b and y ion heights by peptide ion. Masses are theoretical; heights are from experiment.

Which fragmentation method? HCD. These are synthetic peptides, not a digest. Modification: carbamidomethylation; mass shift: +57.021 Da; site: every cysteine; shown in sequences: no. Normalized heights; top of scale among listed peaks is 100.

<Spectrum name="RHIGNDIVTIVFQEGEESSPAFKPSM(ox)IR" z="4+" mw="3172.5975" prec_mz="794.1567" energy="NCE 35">
<moz>175.119 288.203 294.167 347.175 403.717 407.251 453.251 503.775 531.792 560.317 575.308 578.316 609.851 618.824 619.323 693.343 747.415 747.418 776.377 806.427 840.898 894.487 904.928 905.495 965.524 1006.543 1062.576 1119.627 1149.609 1218.695 1236.641 1551.747</moz>
<rel>30.5 4.0 4.6 100.0 40.9 8.1 21.8 28.9 12.5 9.7 6.4 5.1 4.8 4.4 61.4 73.8 16.0 16.0 19.9 39.5 11.1 14.8 7.0 19.1 7.3 21.7 25.2 11.5 6.4 9.6 4.3 3.9</rel>
<label>"y1" "y2" "b2" "b6(2+)" "b7(2+)" "b3" "b8(2+)" "b9(2+)" "y9(2+)" "b10(2+)" "y10(2+)" "b5" "b11(2+)" "y11(2+)" "y5" "b6" "b13(2+)" "y6" "y14(2+)" "b7" "y15(2+)" "y7" "y16(2+)" "b8" "y8" "b9" "y9" "b10" "y10" "b11" "y11" "y14"</label>
</Spectrum>

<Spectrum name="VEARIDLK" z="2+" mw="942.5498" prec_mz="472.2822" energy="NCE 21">
<moz>147.113 229.118 260.197 342.687 358.227 375.224 399.229 422.748 456.257 488.308 569.341 644.409 684.367 715.446 797.452 844.489</moz>
<rel>9.8 3.3 100.0 0.4 18.4 0.4 0.3 1.4 4.6 0.4 0.8 0.3 88.3 3.7 8.4 1.3</rel>
<label>"y1" "b2" "y2" "b6(2+)" "y6(2+)" "y3" "b7(2+)" "y7(2+)" "b4" "y4" "b5" "y5" "b6" "y6" "b7" "y7"</label>
</Spectrum>

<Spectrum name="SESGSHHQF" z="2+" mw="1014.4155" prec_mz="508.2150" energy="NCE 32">
<moz>166.086 217.082 294.145 304.114 356.662 400.178 431.204 568.263 712.316 722.285 799.348</moz>
<rel>17.9 70.8 11.6 6.8 7.6 41.5 27.2 13.3 25.3 14.5 100.0</rel>
<label>"y1" "b2" "y2" "b3" "y6(2+)" "y7(2+)" "y3" "y4" "y6" "b7" "y7"</label>
</Spectrum>

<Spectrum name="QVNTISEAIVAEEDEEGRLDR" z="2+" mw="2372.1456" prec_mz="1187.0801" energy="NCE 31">
<moz>175.119 228.134 342.177 403.230 443.225 616.353 709.331 745.395 801.392 843.421 874.438 909.429 956.505 989.465 1016.495 1073.517 1118.507 1123.051 1318.587 1817.851</moz>
<rel>100.0 12.3 7.9 7.3 14.6 16.4 7.7 7.9 17.7 10.1 35.8 10.1 7.2 11.4 16.1 20.2 10.8 7.9 11.3 9.1</rel>
<label>"y1" "b2" "b3" "y3" "b4" "y5" "y12(2+)" "y6" "y14(2+)" "b8" "y7" "y16(2+)" "b9" "y8" "y18(2+)" "y19(2+)" "y9" "y20(2+)" "y11" "y16"</label>
</Spectrum>

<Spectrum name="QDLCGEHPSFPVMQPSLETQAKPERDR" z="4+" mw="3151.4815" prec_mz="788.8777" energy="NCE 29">
<moz>175.119 244.093 357.177 509.602 550.794 615.315 661.342 671.857 684.306 710.365 715.373 763.900 771.727 827.929 840.331 879.434 893.449 932.778 942.983 970.473 991.510 1008.815 1065.044 1108.560 1157.086</moz>
<rel>16.0 11.5 5.9 11.5 5.5 5.0 6.5 2.4 4.1 2.8 5.7 100.0 3.2 17.3 3.4 1.9 25.9 2.8 4.5 3.9 18.2 2.5 2.5 2.4 5.5</rel>
<label>"y1" "b2" "b3" "y13(3+)" "y9(2+)" "y10(2+)" "y17(3+)" "y11(2+)" "b12(2+)" "y18(3+)" "y12(2+)" "y13(2+)" "y20(3+)" "y14(2+)" "b7" "y23(3+)" "y15(2+)" "y24(3+)" "y16(2+)" "y25(3+)" "y17(2+)" "y26(3+)" "y18(2+)" "y19(2+)" "y20(2+)"</label>
</Spectrum>